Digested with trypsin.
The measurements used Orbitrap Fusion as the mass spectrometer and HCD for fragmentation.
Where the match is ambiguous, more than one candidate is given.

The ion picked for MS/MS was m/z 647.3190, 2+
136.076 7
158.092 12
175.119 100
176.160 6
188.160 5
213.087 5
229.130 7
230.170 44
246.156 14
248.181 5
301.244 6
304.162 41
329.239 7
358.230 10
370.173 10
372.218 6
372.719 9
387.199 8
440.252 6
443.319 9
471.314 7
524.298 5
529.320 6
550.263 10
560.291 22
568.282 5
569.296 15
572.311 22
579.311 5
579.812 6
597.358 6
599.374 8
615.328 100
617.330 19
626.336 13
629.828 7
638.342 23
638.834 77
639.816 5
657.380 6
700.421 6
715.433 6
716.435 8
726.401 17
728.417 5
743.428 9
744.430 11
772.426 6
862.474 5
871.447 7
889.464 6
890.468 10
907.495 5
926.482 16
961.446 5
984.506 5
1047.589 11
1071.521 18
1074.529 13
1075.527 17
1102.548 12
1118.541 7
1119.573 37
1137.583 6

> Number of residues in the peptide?
8 residues.

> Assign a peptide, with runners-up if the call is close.
(tmt)-QLQEM(ox)DER (99%)

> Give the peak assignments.
175.119,y1
304.162,y2
358.230,b1
471.314,b2
599.374,b3
728.417,b4
158.092,y1-NH3
926.482,b6-CH4SO
443.319,a2
700.421,a4
230.170,whole tag

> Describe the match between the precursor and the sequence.
The mass error is +0.1 ppm, as the calculated m/z is 647.3190.

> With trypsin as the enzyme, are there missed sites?
No missed cleavages.